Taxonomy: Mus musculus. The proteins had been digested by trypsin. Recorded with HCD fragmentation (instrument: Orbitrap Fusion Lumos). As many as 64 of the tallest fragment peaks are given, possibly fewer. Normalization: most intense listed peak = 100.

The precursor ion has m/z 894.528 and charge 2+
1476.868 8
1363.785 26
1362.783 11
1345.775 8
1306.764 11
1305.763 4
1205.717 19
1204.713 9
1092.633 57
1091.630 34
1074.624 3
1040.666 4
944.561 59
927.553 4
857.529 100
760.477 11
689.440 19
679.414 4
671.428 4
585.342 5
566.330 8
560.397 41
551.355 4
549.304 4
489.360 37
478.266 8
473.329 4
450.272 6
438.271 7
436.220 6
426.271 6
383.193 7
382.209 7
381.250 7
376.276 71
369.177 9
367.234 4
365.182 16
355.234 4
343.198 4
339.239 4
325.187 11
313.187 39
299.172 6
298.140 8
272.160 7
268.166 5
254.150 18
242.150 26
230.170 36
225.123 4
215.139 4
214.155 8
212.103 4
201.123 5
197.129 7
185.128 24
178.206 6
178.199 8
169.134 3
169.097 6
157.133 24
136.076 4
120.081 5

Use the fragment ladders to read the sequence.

A precursor at m/z 894.528 with charge 2+ means a neutral mass of 1787.041 Da.

Series: y; read from: C-terminus; start: water plus a proton (19.018):
y1 376.276: +357.258 = K(+229.16)
y2 489.360: +113.084 = L/I
y3 560.397: +71.037 = A
y4 689.440: +129.043 = E
y5 760.477: +71.037 = A
y6 857.529: +97.052 = P
y7 944.561: +87.032 = S
y8 1091.630: +147.069 = F
y9 1204.713: +113.083 = L/I
y10 1305.763: +101.050 = T
y11 1362.783: +57.020 = G
Delta mass, final y ion to intact peptide (MH+): 425.27 = a gap (residues unknown)

b series, N-terminal residue first, counted from a proton (1.007):
b2 185.128: +184.121 = a gap (could be A + L/I, in either order)
b3 313.187: +128.059 = Q
b4 426.271: +113.084 = L/I

Combined: {184.121}QLGTLFSPAEALK[TMT6plex]. These steps give only the mass of each gap. Read L as L or I.

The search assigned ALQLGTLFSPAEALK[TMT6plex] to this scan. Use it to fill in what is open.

184.121: AL, 184.121 by calculation
The whole peptide comes to 1787.040 Da, against 1787.041 measured.

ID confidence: 99%
Peaks accounted for:
376.28	y1+
489.36	y2+
560.40	y3+
689.44	y4+
760.48	y5+
857.53	y6+
944.56	y7+
1091.63	y8+
1204.71	y9+
1305.76	y10+
1362.78	y11+
185.13	b2+
313.19	b3+
426.27	b4+
671.43	y4-H2O+
566.33	b6-H2O+
679.41	b7-H2O+
157.13	a2+
169.10	internal PA
197.13	internal TL-H2O
214.16	internal LQ-CO
215.14	internal TL
242.15	internal LQ
254.15	internal LGT-H2O
272.16	internal LGT
298.14	internal PAE
299.17	internal QLG
355.23	internal LQL
369.18	internal PAEA
120.08	imm. F
230.17	cleaved tag